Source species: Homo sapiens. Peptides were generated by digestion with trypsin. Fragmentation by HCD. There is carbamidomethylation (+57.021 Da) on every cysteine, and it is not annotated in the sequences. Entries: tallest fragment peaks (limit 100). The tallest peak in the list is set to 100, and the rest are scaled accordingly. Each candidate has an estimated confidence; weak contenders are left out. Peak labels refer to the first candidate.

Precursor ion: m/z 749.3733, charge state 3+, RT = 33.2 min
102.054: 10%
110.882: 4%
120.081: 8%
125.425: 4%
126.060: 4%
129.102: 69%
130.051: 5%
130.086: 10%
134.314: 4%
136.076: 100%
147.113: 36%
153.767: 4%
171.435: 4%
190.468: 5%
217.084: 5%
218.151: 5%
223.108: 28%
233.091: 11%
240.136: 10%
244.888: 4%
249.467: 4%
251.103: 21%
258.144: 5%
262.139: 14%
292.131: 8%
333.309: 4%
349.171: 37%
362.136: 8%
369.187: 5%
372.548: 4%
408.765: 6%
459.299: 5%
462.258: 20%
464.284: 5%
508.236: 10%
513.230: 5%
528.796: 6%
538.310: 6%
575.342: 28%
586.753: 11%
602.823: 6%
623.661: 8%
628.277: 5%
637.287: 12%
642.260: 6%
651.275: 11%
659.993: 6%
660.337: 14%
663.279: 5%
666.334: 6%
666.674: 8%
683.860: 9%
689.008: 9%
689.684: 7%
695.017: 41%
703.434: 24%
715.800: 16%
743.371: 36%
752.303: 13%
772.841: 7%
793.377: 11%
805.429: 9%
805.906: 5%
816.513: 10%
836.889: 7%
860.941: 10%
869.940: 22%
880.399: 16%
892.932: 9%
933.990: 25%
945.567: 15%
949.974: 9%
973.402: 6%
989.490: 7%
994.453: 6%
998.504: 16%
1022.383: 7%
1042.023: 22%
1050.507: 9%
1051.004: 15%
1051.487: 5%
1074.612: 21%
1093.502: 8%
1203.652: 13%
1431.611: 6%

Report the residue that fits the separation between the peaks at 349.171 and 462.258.
The match is leucine or isoleucine (L/I): gap 113.087, residue mass 113.084.

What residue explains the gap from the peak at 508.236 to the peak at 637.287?
Peak-to-peak difference 129.051; matches glutamate (E), residue mass 129.043.

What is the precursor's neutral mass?
Result 2245.098 Da; calc: (m/z − 1.00728) × 3.

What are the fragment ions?
y1: 147.113
y2: 262.139
y3: 349.171
y4: 462.258
y5: 575.342
y6: 703.434
y7: 816.513
y7++: 408.765
y8: 945.567
y9: 1074.612
y10: 1203.652
y11++: 683.860
y13++: 805.429
y14++: 869.940
y15++: 933.990
y16++: 998.504
y17++: 1042.023
y17+++: 695.017
b2: 251.103
b4: 508.236
b5: 637.287
b6: 752.303
b7: 880.399
b9++: 586.753
b10++: 651.275
b11++: 715.800
b14++: 892.932
b17++: 1050.507
y1-H2O: 129.102
y1-NH3: 130.086
y8-H2O++: 464.284
y9-H2O++: 528.796
y14-H2O++: 860.941
y16-H2O++: 989.490
b2-H2O: 233.091
b3-H2O: 362.136
b8-H2O++: 513.230
a2: 223.108
parent-H2O+++: 743.371
internal SE: 217.084
internal EK-H2O: 240.136
internal EK: 258.144
E immonium: 102.054
Y immonium: 136.076
b17++ isotope: 1051.004

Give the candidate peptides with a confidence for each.
YSEKEDKYEEEIKLLSDK (prob. 99%)